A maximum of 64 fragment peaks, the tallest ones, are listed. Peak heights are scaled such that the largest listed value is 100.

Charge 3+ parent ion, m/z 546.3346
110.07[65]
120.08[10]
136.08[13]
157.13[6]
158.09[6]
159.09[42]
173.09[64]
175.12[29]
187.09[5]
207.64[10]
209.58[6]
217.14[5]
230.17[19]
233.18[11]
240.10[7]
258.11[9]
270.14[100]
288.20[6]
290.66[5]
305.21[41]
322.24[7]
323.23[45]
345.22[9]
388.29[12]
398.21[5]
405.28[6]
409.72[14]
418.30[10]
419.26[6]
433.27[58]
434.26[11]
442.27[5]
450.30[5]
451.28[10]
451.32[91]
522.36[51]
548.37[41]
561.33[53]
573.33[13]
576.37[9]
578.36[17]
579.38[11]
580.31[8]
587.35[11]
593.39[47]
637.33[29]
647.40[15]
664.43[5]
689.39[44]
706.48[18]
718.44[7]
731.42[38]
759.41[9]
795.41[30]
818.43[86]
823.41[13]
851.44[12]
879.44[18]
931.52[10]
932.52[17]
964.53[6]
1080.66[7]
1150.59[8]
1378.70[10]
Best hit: [TMTpro]-QQQEILAAK[TMTpro]
Posterior probability: 99%
Mods: a TMTpro tag on the N-terminus and a TMTpro tag on K9; Monoisotopic mass: 1635.9805 Da; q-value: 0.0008; Precursor neutral mass: 1635.982 Da
Assigned peaks: [(451.32, "y1"), (818.43, "b4"), (433.27, "b1"), (561.33, "b2"), (522.36, "y2"), (593.39, "y3"), (689.39, "b3"), (305.21, "tag ion"), (706.48, "y4"), (931.52, "b5"), (576.37, "y3-NH3"), (405.28, "a1")]

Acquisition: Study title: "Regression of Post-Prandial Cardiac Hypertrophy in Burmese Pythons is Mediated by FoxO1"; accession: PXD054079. Taxonomy: Python bivittatus. Conditions of this sample: material: heart ventricle tissue; mixed: pooled feeding timepoints (TMT multiplex). The proteins had been digested by trypsin. The spectra were recorded on Q Exactive HF-X. Multiply charged fragments may be listed at their singly charged m/z, since the data were charge-deconvoluted.